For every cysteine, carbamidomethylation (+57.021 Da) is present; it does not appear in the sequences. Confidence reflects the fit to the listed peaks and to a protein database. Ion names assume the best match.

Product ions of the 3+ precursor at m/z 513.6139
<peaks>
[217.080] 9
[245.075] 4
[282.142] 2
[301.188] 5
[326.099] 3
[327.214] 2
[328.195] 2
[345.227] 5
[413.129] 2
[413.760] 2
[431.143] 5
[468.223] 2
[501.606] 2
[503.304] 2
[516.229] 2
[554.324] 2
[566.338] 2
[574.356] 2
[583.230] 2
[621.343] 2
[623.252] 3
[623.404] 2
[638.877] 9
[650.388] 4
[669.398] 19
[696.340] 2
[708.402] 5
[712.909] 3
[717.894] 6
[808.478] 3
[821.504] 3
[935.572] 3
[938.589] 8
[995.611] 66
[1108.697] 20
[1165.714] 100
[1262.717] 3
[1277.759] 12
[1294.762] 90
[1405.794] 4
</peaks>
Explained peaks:
| m/z | ion |
|---|---|
| 345.23 | y3 |
| 669.40 | y6 |
| 938.59 | y8 |
| 995.61 | y9 |
| 1108.70 | y10 |
| 1165.71 | y11 |
| 1294.76 | y12 |
| 245.08 | b2 |
| 431.14 | b4 |
| 327.21 | y3-H2O |
| 328.20 | y3-NH3 |
| 808.48 | y7-NH3 |
| 638.88 | y12-H2O²⁺ |
| 1405.79 | y13-H2O |
| 413.13 | b4-H2O |
| 583.23 | b6-H2O |
| 217.08 | a2 |
Matches:
- DEEGLGLRPNIGIR (very high)
Modifications: none; Theoretical neutral mass: 1537.8213 Da; Share of listed intensity explained: 83%; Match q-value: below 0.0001; Protein: TonB-dependent receptor (CCNA_00138, A0A0H3C625); Protein's organism: Caulobacter vibrioides; Neutral mass: 1537.820 Da

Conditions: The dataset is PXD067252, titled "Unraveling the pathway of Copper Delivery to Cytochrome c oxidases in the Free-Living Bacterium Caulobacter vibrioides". The material is from Caulobacter vibrioides NA1000. Experimental condition: strain: NA1000; material: whole cells. Digestion: trypsin. Acquired on timsTOF Pro.